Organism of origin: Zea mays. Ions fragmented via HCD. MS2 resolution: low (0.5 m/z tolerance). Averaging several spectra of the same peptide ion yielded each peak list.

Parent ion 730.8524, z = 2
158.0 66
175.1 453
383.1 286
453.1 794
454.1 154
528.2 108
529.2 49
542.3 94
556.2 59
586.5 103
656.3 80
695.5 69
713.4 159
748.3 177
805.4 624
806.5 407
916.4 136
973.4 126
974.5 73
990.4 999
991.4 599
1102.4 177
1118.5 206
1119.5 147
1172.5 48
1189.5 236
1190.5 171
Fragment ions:
748.3  y7
805.4  y8
990.4  y10
1118.5  y11
1189.5  y12
528.2  b6
656.3  b7
713.4  b8
916.4  y9-NH3
973.4  y10-NH3
1172.5  y12-NH3
453.1  b5-H2O
695.5  b8-H2O
806.5  y8 13C
974.5  y10-NH3 13C
991.4  y10 13C
1119.5  y11 13C
1190.5  y12 13C
Assignment: N[Deamidated]GVAQGQGSDASQLK (confidence 75%); alternatively NGVAQ[Deamidated]GQGSDASQLK (confidence 10%); alternatively NGVAQGQ[Deamidated]GSDASQLK (confidence 5%)